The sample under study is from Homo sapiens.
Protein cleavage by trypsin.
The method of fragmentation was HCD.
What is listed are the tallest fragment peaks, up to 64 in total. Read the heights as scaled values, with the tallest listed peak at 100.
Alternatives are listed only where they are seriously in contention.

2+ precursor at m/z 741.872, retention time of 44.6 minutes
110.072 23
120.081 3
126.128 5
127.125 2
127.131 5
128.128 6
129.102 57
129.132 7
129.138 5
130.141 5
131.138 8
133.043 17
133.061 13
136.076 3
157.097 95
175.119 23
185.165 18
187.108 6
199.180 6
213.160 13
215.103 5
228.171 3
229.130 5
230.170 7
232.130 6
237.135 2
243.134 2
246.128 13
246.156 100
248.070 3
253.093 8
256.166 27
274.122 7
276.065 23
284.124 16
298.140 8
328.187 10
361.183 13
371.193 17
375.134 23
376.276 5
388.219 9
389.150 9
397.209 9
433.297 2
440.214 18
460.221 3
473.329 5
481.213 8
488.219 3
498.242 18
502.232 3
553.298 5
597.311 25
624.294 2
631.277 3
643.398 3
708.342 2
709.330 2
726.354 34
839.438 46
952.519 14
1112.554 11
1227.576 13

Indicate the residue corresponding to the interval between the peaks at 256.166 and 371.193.
The difference is 115.027, which corresponds to aspartate (D), residue mass 115.027.

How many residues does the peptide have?
12 amino acid residues.

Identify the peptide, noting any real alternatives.
(+43.01)-LVDC(+57.02)IIEVHDAR
Conf.: confident

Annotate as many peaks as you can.
110.072 imm(H), 129.102 a1, 133.043 imm(C(cam)), 157.097 b1, 175.119 y1, 187.108 internal VD-CO, 215.103 internal VD, 228.171 a2, 229.130 y2-NH3, 237.135 internal VH, 243.134 internal IE, 246.128 internal C(+57.02)I-CO, 246.156 y2, 248.070 internal DC(+57.02)-CO, 253.093 internal HD, 256.166 b2, 274.122 internal C(+57.02)I, 276.065 internal DC(+57.02), 361.183 y3, 371.193 b3, 375.134 internal VDC(+57.02), 389.150 internal DC(+57.02)I, 481.213 y4-NH3, 488.219 internal VDC(+57.02)I, 498.242 y4, 502.232 internal DC(+57.02)II, 597.311 y5, 708.342 y6-H2O, 709.330 y6-NH3, 726.354 y6, 839.438 y7, 952.519 y8, 1112.554 y9, 1227.576 y10